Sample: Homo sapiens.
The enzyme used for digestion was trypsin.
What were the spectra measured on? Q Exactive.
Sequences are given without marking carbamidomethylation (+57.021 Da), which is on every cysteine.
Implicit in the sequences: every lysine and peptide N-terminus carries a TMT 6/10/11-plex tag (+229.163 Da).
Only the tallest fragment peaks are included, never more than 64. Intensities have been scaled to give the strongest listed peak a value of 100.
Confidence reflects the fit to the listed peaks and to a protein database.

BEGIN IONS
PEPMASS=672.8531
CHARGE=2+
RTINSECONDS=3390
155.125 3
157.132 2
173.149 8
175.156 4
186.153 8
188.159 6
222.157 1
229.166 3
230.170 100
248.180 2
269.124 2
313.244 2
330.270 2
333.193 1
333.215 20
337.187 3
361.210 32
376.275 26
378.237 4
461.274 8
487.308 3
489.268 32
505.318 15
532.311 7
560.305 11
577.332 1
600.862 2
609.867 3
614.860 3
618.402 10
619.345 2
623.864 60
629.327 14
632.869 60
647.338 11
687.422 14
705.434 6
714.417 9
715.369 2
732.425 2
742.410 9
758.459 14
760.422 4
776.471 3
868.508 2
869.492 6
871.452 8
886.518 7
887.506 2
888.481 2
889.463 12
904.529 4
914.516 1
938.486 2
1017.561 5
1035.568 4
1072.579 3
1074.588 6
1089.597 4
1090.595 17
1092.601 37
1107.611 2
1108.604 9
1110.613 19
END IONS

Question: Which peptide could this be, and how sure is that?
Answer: MQAS[Phospho]IEK
Confidence: confident
Next best: none close

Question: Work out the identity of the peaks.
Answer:
m/z 376.275: y1
m/z 505.318: y2
m/z 618.402: y3
m/z 361.210: b1
m/z 489.268: b2
m/z 560.305: b3
m/z 487.308: y2-H2O
m/z 687.422: y4-H3PO4
m/z 758.459: y5-H3PO4
m/z 886.518: y6-H3PO4
m/z 629.327: b4-H3PO4
m/z 742.410: b5-H3PO4
m/z 871.452: b6-H3PO4
m/z 333.215: a1
m/z 461.274: a2
m/z 532.311: a3
m/z 623.864: parent-H3PO4^2
m/z 230.170: whole tag

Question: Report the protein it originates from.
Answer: Nucleophosmin (NPM1, P06748), residues 251 to 257.